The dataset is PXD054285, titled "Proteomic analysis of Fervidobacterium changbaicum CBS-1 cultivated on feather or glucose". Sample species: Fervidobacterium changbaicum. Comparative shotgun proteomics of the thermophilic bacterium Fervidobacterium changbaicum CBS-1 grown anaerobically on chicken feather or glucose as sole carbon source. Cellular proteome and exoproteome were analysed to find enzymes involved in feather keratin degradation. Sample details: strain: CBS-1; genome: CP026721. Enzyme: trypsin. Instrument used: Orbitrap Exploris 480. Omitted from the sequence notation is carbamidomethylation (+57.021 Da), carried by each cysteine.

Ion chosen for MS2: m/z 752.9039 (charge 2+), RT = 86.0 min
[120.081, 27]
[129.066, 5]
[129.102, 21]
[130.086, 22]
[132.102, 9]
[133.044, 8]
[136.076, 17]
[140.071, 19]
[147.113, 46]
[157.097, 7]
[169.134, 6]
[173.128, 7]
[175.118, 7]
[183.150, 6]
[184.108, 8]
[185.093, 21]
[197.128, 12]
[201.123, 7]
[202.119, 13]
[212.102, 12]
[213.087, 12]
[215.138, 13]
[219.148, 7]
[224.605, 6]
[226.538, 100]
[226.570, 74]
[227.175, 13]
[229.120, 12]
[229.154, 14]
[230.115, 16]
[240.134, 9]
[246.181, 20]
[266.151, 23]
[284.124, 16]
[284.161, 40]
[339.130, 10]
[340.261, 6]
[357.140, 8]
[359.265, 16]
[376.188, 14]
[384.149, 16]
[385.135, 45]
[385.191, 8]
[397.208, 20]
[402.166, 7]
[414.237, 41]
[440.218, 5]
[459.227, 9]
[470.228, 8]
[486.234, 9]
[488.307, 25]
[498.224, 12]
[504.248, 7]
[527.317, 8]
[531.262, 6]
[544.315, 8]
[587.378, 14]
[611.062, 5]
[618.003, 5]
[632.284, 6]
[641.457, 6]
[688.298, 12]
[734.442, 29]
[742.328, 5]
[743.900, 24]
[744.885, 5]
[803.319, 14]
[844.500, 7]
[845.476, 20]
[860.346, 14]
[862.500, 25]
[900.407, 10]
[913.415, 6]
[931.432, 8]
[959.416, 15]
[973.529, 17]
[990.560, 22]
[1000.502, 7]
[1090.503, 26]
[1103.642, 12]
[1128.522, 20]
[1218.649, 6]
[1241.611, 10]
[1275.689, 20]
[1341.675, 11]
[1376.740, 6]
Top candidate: QTGDLQQFVELVK
Reliability: confident, 99%
Modifications: none
Molecular formula: C67H109N17O22
Mass error: -0.0 ppm
Matched intensity: 45%
Bond coverage: 11 of 12
From protein: tRNA(Met) cytidine acetate ligase (tmcAL, A0ABX5QT02)
Residues: 282-294
Observed mass: 1503.793 Da
Residues whose order the peaks leave open: G3-D4
Identified fragments: y1+ = 147.113; b4-NH3+ = 385.135; y6+ = 734.442; Imm-F = 120.081; y7+ = 862.500; y4+ = 488.307; prec-H2O++ = 743.900; y1-NH3+ = 130.086; y8+ = 990.560; y1-H2O+ = 129.102; y2+ = 246.181; y7-NH3+ = 845.476; b10-H2O+ = 1128.522; y11+ = 1275.689; y8-NH3+ = 973.529; b2+ = 230.115; y3+ = 359.265; b4-H2O+ = 384.149; y5+ = 587.378; y2-NH3+ = 229.154; internal FVE = 376.188; a2+ = 202.119; b5-NH3+ = 498.224; b2-NH3+ = 213.087; b2-H2O+ = 212.102; y9+ = 1103.642; internal DL = 229.120; b12-NH3+ = 1341.675; b11-H2O+ = 1241.611; internal DL-CO = 201.123; b4+ = 402.166; y7-H2O+ = 844.500; internal QFVE = 504.248; y12+ = 1376.740